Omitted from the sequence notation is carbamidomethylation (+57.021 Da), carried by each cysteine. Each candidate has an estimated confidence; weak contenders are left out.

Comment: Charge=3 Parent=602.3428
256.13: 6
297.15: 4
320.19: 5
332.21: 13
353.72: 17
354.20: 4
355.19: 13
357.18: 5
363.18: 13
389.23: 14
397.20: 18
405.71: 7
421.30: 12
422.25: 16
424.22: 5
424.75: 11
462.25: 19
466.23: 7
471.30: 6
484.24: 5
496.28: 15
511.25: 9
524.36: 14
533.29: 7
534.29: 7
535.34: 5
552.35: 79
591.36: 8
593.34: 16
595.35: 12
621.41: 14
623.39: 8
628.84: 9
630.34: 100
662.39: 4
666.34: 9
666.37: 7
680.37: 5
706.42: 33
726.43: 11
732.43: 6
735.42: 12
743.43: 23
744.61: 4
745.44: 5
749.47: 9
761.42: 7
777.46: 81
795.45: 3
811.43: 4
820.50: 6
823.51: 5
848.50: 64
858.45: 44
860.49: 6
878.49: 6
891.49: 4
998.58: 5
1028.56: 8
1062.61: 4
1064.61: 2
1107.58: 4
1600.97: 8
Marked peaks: 320.19 is y_6-NH3++ | 389.23 is b_7++ | 424.75 is b_8++ | 534.29 is y_11-H2O++ | 623.39 is b_5+ | 749.47 is a_7+ | 777.46 is b_7+ | 820.50 is a_8+ | 848.50 is b_8+ | 858.45 is y_8+ | 1028.56 is y_10+
Candidates:
* [Delta:H(2)C(2)]-LVRLDPGAVSDVPEAIK: 0.35
* anything else: 0.65
Observed mass: 1804.007 Da

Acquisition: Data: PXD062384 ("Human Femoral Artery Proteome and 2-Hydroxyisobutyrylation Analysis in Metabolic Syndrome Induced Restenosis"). The analysed material came from Homo sapiens. The proteins underwent trypsin digestion. Instrument: timsTOF Pro. The peak lists were processed by MaxQuant, which moves fragments of known charge to their 1+ m/z.